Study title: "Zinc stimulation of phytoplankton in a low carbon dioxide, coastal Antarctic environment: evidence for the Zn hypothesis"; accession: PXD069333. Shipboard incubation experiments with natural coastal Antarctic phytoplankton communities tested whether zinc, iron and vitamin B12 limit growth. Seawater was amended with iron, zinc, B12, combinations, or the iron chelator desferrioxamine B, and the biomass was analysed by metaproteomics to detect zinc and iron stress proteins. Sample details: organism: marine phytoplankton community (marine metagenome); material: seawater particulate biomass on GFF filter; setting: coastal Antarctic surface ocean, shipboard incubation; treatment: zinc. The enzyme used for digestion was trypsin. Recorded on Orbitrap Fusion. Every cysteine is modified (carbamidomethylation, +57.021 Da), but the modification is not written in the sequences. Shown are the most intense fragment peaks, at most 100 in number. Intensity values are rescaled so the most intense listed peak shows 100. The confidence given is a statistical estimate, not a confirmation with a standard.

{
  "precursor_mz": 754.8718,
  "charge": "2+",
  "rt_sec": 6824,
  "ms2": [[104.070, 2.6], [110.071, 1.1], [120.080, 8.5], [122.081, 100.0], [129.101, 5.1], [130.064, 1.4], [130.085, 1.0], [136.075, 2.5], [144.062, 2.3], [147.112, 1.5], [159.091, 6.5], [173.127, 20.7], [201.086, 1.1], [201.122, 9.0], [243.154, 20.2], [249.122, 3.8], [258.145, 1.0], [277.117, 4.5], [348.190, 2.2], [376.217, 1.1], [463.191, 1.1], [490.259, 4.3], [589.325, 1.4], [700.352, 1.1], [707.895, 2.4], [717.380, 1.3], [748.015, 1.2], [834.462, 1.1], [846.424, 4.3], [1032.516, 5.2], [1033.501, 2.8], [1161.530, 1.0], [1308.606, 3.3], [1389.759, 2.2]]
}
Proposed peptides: {"TVFEWEQVNTQK": "very strong, 99%"}
Elemental formula: C68H101N17O22 | Calculated mass: 1507.7307 Da | Mass error: -1.1 ppm | Share of listed intensity explained: 34% | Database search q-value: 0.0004
Peak labels: 120.08 [Imm-F]; 129.10 [y1-18]; 130.09 [y1-17]; 147.11 [y1]; 159.09 [Imm-W]; 173.13 [a2]; 201.12 [b2]; 258.15 [y2-17]; 348.19 [b3]; 376.22 [y3]; 490.26 [y4]; 589.33 [y5]; 700.35 [y6-17]; 717.38 [y6]; 846.42 [y7]; 1032.52 [y8]; 1161.53 [y9]; 1308.61 [y10]